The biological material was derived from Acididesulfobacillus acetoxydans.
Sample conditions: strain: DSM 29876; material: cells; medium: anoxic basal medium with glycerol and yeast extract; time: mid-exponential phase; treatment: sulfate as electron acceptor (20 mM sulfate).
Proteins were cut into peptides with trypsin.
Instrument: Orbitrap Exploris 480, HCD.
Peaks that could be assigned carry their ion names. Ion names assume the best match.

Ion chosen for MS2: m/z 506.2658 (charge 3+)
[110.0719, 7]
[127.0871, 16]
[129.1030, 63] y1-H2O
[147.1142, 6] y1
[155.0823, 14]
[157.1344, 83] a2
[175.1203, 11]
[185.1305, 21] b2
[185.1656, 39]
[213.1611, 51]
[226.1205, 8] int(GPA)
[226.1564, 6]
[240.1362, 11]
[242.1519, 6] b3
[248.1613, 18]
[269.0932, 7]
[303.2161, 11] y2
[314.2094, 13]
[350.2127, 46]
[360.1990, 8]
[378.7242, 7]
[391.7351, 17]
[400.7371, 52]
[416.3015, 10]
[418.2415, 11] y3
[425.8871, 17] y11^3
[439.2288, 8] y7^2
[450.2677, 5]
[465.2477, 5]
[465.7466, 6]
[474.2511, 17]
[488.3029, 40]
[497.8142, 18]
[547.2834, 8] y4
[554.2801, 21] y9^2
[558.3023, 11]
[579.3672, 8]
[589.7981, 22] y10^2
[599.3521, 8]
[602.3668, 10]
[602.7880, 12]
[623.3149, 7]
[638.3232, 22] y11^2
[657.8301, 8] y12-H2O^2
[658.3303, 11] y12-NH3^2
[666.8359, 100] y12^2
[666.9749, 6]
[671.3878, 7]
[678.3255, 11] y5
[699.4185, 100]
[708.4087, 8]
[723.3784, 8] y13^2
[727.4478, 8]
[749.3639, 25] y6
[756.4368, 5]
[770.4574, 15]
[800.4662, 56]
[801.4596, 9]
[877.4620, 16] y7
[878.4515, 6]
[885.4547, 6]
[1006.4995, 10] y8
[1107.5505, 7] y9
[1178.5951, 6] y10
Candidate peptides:
#1 ALGPATEKAMEDRK: near certain
PTMs: none; Elemental formula: C63H109N19O22S; Calculated mass: 1515.7715 Da; Precursor error: +2.7 ppm; Explained intensity: 42%; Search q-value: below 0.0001; Source protein: Stage V sporulation protein T (DEACI_0532, A0A8S0W1U2); Residues: 97-110; Neutral mass: 1515.776 Da; Stretches of unproven order: none
Probable co-eluting peptide: LVTPGEKIR/2 at m/z 506.81, with 175.12 (y1); 213.16 (b2); 314.21 (b3); 416.30 (y3); 602.37 (y5); 699.42 (y6); 800.47 (y7)